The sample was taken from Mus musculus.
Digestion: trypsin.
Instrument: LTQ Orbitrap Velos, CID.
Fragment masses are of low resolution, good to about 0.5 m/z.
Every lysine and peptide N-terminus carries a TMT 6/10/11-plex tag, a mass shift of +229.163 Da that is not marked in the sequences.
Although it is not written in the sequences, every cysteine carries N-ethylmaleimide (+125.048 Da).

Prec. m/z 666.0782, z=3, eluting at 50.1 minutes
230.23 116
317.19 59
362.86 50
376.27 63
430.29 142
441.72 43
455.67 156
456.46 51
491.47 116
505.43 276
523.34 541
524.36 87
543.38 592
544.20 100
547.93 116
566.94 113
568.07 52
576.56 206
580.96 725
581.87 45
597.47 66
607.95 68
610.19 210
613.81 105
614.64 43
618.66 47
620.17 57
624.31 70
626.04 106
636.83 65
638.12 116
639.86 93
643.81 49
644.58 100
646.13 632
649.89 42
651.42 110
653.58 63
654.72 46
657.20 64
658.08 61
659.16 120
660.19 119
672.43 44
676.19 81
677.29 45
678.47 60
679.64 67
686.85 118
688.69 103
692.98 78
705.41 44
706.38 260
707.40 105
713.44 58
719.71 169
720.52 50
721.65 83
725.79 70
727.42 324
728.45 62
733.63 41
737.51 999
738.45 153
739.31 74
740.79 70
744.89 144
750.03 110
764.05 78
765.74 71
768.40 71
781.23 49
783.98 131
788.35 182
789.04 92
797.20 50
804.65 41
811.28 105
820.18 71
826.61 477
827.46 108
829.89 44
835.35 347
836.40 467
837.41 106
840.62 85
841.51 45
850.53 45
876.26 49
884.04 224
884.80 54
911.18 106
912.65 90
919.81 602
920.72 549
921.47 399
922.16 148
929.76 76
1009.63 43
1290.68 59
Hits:
1. SILYPKPTDFK, probability 0.99
Modified residues: only the fixed ones; Precursor mass error: +5.7 ppm; Source protein: Polyamine-transporting ATPase 13A3 (Atp13a3, Q5XF89); Taxon: Mus musculus; Order taken from the database: P7-D9
Labelled peaks: [(376.27, "y1"), (523.34, "y2"), (836.40, "y5"), (597.47, "y6^2"), (1290.68, "y7"), (646.13, "y7^2"), (727.42, "y8^2"), (783.98, "y9^2"), (840.62, "y10^2"), (317.19, "b1"), (430.29, "b2"), (543.38, "b3"), (706.38, "b4"), (580.96, "b6^2"), (737.51, "b9^2"), (811.28, "b10^2"), (505.43, "y2-H2O"), (678.47, "a4"), (524.36, "y2 iso1"), (544.20, "b3 iso1"), (707.40, "b4 iso1"), (837.41, "y5 iso1")]